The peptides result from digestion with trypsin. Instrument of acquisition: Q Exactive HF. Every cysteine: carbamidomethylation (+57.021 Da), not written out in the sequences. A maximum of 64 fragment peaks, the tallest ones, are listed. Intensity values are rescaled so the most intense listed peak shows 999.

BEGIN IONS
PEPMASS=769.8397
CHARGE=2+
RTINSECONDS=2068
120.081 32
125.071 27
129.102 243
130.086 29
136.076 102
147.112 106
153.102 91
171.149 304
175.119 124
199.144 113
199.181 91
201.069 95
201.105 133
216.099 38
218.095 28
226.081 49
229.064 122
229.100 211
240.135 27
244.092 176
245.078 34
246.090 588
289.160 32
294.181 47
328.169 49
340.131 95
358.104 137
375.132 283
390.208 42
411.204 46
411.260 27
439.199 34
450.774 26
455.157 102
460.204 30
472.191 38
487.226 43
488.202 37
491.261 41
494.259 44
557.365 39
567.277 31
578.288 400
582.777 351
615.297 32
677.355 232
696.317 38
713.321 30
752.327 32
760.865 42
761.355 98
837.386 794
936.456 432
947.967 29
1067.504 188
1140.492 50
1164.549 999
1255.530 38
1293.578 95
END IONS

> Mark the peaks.
175.119	y1
289.160	y2
390.208	y3
491.261	y4
578.288	y5
677.355	y6
837.386	y7
936.456	y8
1067.504	y9
1164.549	y10
582.777	y10^2
246.090	b2
375.132	b3
229.064	b2-NH3
358.104	b3-NH3
455.157	b4-NH3
218.095	a2
201.105	internal PM-CO
216.099	internal TN
226.081	internal NE-H2O
229.100	internal PM
244.092	internal NE
328.169	internal PMV
488.202	internal PMVC

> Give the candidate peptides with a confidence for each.
* MNEPMVCVSTTNR	very strong, 99%

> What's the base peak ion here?
Assignment for m/z 1164.549: y10, i.e. the last 10 residues (PMVCVSTTNR), charge 1+.

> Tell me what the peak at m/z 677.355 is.
m/z 677.355 is identified as y6, representing the last 6 residues (VSTTNR), charge 1+.

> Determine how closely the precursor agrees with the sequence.
The calculated m/z equals 769.8416; accordingly, the error equals -2.5 ppm.

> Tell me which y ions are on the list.
y1, y2, y3, y4, y5, y6, y7, y8, y9 and y10.